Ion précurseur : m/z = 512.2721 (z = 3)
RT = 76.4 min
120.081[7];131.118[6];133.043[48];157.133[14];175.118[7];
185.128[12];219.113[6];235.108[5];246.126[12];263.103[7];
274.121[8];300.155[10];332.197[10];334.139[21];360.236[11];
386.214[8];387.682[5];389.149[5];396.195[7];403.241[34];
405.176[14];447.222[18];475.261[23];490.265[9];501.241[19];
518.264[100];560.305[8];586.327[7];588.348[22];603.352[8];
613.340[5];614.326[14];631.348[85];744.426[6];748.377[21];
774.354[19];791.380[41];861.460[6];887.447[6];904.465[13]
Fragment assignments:
y1 +R 175.118
y3 +GK(carb) 403.241
y6 +C(cam)LD 791.380
y6(2+) 396.195
b2 +LA 185.128
b3 +D 300.155
b4 +F 447.222
b5 +A 518.264
b6 +L 631.348
b7 +L 744.426
b8 +C(cam) 904.465
y3-17 386.214
y4-17 501.241
y5-17 614.326
y6-17 774.354
y6-17(2+) 387.682
y7-17 887.447
b6-18 613.340
a2 157.133
a5 490.265
a6 603.352
internal-FA 219.113
internal-DF-28 235.108
internal-LC(cam)-28 246.126
internal-DF 263.103
internal-LC(cam) 274.121
internal-FAL 332.197
internal-ADF 334.139
internal-C(cam)LD 389.149
internal-ADFA 405.176
Imm-F 120.081
Imm-C(cam) 133.043
Suggested sequence: LADFALLC(cam)LDGK(carb)R, 90%
Modifications: carbamidomethylation on C8 and carbamylation on K12
Chemical formula: C67H111N19O20S
Mass error: -1.9 ppm
Cleavages seen: 9 of 12
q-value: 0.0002
Taxon: Homo sapiens
Observed mass: 1533.794 Da

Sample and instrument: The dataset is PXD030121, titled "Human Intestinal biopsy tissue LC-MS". Biological source: Homo sapiens. Conditions of this sample: material: colon biopsy tissue; clinical group: severe ulcerative colitis; treatment: none (no infliximab history). Digestion was done with trypsin. For these measurements the instrument was Orbitrap Exploris 480 and fragmentation was done by HCD.